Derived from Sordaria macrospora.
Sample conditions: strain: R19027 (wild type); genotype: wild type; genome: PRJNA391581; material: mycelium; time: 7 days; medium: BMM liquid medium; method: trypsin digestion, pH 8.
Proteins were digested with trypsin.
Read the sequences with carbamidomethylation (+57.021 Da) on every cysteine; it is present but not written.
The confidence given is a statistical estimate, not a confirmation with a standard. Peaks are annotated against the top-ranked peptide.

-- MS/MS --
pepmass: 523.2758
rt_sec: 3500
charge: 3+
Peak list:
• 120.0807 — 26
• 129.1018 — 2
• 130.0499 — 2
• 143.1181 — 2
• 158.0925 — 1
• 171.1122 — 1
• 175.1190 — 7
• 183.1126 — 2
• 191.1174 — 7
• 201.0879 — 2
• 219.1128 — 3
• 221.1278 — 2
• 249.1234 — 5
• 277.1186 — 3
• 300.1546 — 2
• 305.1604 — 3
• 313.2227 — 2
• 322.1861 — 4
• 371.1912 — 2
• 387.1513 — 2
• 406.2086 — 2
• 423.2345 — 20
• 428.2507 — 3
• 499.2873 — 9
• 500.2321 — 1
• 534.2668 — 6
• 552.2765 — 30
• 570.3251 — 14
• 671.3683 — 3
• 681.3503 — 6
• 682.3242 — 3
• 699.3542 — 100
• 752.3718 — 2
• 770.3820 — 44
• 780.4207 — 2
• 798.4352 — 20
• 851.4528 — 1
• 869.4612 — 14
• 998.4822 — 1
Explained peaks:
- 120.0807: imm F
- 143.1181: int. VA-28
- 158.0925: y1-17
- 171.1122: int. VA
- 175.1190: y1
- 183.1126: b2-17
- 191.1174: int. AF-28
- 201.0879: int. AE
- 219.1128: int. AF
- 221.1278: int. TF-28
- 249.1234: int. TF
- 277.1186: int. FE
- 300.1546: int. AID
- 305.1604: y2-17
- 313.2227: b3
- 322.1861: y2
- 371.1912: int. AIDA
- 387.1513: int. DAAE
- 406.2086: y3-17
- 423.2345: y3
- 428.2507: b4
- 499.2873: b5
- 534.2668: y4-18
- 552.2765: y4
- 570.3251: b6
- 681.3503: b7-18
- 682.3242: y5-17
- 752.3718: y6-18
- 770.3820: y6
- 780.4207: b8-18
- 798.4352: b8
- 851.4528: b9-18
- 869.4612: b9
- 998.4822: y8
Leading candidate: KAIDAAEVAFETFR
Confidence: very strong
Formula: C71H110N18O22; Monoisotopic mass: 1566.8042 Da; Precursor error: +0.9 ppm; Matched intensity: 70%; Bonds covered: 10 of 13; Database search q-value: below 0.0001; Measured neutral mass: 1566.806 Da; Residues the ladder does not order: K1-I3, E7-V8